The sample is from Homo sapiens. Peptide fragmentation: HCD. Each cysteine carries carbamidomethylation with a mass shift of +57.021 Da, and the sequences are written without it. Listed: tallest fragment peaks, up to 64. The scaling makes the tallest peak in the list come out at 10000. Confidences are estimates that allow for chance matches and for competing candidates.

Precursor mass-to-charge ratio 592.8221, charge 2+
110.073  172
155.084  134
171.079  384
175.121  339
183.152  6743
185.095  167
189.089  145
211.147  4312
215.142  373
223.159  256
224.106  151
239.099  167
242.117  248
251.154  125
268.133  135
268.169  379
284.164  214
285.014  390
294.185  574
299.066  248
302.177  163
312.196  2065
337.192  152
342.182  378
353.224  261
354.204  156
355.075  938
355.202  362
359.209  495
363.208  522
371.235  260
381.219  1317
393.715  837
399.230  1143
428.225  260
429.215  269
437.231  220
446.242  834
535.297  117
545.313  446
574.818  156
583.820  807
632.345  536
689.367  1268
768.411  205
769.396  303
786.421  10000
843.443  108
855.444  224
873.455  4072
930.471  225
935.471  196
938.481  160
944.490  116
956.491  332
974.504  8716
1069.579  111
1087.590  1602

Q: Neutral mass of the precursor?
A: 1183.630 Da, i.e. (m/z − 1.00728) × 2.

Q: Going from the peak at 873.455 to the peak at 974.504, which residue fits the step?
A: That is a gap of 101.049, so it matches threonine (T) (residue mass 101.048).

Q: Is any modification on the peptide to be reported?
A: Negative.

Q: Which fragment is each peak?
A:
- y(1) +R, 175.121
- y(3) +PS, 359.209
- y(4) +S, 446.242
- y(5) +V, 545.313
- y(6) +S, 632.345
- y(7) +G, 689.367
- y(8) +P, 786.421
- y(8)++, 393.715
- y(9) +S, 873.455
- y(9)++, 437.231
- y(10) +T, 974.504
- y(11) +L, 1087.590
- b(2) +PL, 211.147
- b(3) +T, 312.196
- b(4) +S, 399.230
- y(3)-NH3, 342.182
- y(4)-NH3, 429.215
- y(8)-H2O, 768.411
- y(8)-NH3, 769.396
- y(9)-H2O, 855.444
- y(10)-H2O, 956.491
- y(11)-H2O, 1069.579
- b(3)-H2O, 294.185
- b(4)-H2O, 381.219
- b(6)-H2O, 535.297
- a(2), 183.152
- a(4), 371.235
- precursor-H2O++, 583.820
- int PG, 155.084
- int TS-H2O, 171.079
- int SP, 185.095
- int TS, 189.089
- int LT, 215.142
- int SPG-H2O, 224.106
- int SPG, 242.117
- int VSP, 284.164
- int LTS, 302.177

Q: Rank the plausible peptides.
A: PLTSPGSVSPSR, 99%

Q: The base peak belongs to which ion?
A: The signal at m/z 786.421 is annotated y(8): the last 8 residues (PGSVSPSR), charge 1+.

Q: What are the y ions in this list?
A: y1, y3, y4, y5, y6, y7, y8, y9, y10 and y11.

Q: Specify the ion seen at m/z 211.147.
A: You are looking at b(2) at m/z 211.147, which corresponds to the first 2 residues (PL), charge 1+.